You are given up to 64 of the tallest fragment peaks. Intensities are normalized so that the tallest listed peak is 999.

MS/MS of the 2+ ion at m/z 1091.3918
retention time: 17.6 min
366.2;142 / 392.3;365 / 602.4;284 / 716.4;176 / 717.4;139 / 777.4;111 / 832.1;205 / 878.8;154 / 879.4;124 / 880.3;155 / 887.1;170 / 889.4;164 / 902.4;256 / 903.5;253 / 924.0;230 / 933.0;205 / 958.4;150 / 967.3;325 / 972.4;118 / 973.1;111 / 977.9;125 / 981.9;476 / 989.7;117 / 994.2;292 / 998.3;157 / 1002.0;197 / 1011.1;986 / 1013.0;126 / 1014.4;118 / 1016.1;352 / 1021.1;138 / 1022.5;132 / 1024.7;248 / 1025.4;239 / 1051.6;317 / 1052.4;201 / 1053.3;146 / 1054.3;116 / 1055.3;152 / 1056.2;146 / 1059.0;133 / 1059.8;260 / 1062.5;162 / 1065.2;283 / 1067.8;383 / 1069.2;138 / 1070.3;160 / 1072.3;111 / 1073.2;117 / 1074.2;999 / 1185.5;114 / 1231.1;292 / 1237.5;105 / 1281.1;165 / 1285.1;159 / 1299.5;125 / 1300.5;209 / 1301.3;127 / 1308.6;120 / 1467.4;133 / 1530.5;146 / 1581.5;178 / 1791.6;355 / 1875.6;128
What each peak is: 998.3 = y9+; 392.3 = b1+; 602.4 = b3+; 716.4 = b4+; 902.4 = b6+; 1299.5 = b9+; 1051.6 = b7-H2O+
Rank 1: [TMTpro]-SPLNDAS[Phospho]DDDDDDDSSD
ID confidence: 0.70
Competing matches: [TMTpro]-SPLNDASDDDDDDDS[Phospho]SD, probability 0.10; [TMTpro]-SPLNDASDDDDDDDSS[Phospho]D, probability 0.10
From protein: Pleckstrin homology domain-containing family F member 2 (Plekhf2, Q91WB4)

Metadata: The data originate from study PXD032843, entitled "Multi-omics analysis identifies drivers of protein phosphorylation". The sample derives from Mus musculus. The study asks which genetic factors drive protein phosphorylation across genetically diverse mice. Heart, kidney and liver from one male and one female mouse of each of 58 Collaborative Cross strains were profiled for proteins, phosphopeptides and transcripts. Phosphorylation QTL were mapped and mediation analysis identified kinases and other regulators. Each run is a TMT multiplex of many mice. Sample conditions: strain: Collaborative Cross strains (mixed in multiplex); material: kidney; treatment: fasted 6 hours; extract: Fe-NTA phosphopeptide enrichment; multiplexed samples: male and female mice of 58 Collaborative Cross strains plus pooled reference. Enzymatic digestion was performed using trypsin. The experiment used CID for fragmentation. The fragment scans are low resolution (about ±0.5 m/z).